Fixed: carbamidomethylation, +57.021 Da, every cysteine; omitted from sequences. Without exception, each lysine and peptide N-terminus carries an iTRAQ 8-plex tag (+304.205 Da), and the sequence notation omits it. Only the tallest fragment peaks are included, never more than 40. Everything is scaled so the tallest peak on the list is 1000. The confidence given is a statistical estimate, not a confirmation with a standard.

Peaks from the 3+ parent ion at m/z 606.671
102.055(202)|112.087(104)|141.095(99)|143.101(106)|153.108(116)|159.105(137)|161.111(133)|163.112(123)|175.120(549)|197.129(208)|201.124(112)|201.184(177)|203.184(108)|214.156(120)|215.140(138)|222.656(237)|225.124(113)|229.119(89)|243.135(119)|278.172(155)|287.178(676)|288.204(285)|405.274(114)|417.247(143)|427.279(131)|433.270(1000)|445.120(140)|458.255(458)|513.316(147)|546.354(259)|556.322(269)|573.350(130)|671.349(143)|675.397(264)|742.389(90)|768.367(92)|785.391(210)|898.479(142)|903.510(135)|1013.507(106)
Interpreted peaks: 102.055 -> imm(E); 112.087 -> imm(R-NH3); 175.120 -> y1+; 201.124 -> int. LD-CO; 215.140 -> int. LE-CO; 222.656 -> y3++; 225.124 -> int. LE-H2O; 229.119 -> int. LD; 243.135 -> int. LE; 278.172 -> y4-H2O++; 287.178 -> y4++; 288.204 -> y2+; 405.274 -> a1+; 427.279 -> y3-NH3+; 433.270 -> b1+; 458.255 -> y7++; 546.354 -> b2+; 556.322 -> y4-NH3+; 573.350 -> y4+; 671.349 -> y5-NH3+; 675.397 -> b3+; 785.391 -> y6-NH3+; 898.479 -> y7-NH3+; 903.510 -> b5+; 1013.507 -> y8-NH3+
Top candidate: QLELDLNDERLR - 99%
Calculated mass: 1816.9950 Da; Matched intensity: 76%; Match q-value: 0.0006; Protein: Unconventional myosin-Va (Myo5a, Q9QYF3); Protein positions: 1066-1077; Measured neutral mass: 1816.991 Da; Residues the ladder does not order: L4-D5, L6-D8

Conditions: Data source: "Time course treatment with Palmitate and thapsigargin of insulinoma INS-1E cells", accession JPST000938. Species: Rattus rattus. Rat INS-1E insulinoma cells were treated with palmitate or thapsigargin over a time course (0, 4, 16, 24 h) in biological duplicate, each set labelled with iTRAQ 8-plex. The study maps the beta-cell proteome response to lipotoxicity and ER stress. The sample: material: INS-1E insulinoma cells; strain: INS-1E. The digesting enzyme was trypsin. MS instrument: LTQ Orbitrap Velos | fragmentation: HCD.